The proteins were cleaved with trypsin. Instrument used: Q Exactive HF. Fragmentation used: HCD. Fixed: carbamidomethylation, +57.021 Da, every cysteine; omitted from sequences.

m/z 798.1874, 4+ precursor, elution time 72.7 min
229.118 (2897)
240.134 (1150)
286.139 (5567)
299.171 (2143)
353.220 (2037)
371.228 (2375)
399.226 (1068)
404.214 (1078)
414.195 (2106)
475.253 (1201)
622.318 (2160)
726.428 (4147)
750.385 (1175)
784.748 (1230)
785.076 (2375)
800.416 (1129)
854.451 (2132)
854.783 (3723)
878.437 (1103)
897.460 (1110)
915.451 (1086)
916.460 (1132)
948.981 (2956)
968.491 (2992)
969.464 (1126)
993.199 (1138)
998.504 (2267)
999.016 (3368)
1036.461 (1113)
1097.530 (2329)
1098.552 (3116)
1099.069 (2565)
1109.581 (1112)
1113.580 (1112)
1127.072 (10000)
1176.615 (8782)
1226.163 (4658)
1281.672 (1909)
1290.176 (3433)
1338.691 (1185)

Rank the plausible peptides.
1) LVLDGIQVVGSLVGTREDLKEAFQFAAEGK (99%)

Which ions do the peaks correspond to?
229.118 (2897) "internal LD"
240.134 (1150) "?"
286.139 (5567) "internal LDG"
299.171 (2143) "internal GIQ"
353.220 (2037) "internal LKE-H2O"
371.228 (2375) "internal LKE"
399.226 (1068) "internal LDGI"
404.214 (1078) "y4"
414.195 (2106) "?"
475.253 (1201) "y5"
622.318 (2160) "y6"
726.428 (4147) "?"
750.385 (1175) "y7"
784.748 (1230) "y22^3+"
785.076 (2375) "y22^3+ iso1"
800.416 (1129) "?"
854.451 (2132) "?"
854.783 (3723) "?"
878.437 (1103) "?"
897.460 (1110) "y8"
915.451 (1086) "?"
916.460 (1132) "?"
948.981 (2956) "y17^2+"
968.491 (2992) "y9"
969.464 (1126) "?"
993.199 (1138) "y28^3+"
998.504 (2267) "y18^2+"
999.016 (3368) "?"
1036.461 (1113) "?"
1097.530 (2329) "y10"
1098.552 (3116) "y20^2+"
1099.069 (2565) "?"
1109.581 (1112) "?"
1113.580 (1112) "?"
1127.072 (10000) "y21^2+"
1176.615 (8782) "y22^2+"
1226.163 (4658) "y23^2+"
1281.672 (1909) "y24-NH3^2+"
1290.176 (3433) "y24^2+"
1338.691 (1185) "y12"

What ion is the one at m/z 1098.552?
You are looking at y20^2+ at m/z 1098.552, which corresponds to the last 20 residues (SLVGTREDLKEAFQFAAEGK), charge 2+.

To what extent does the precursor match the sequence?
Calculated m/z: 798.1843; error: +3.9 ppm.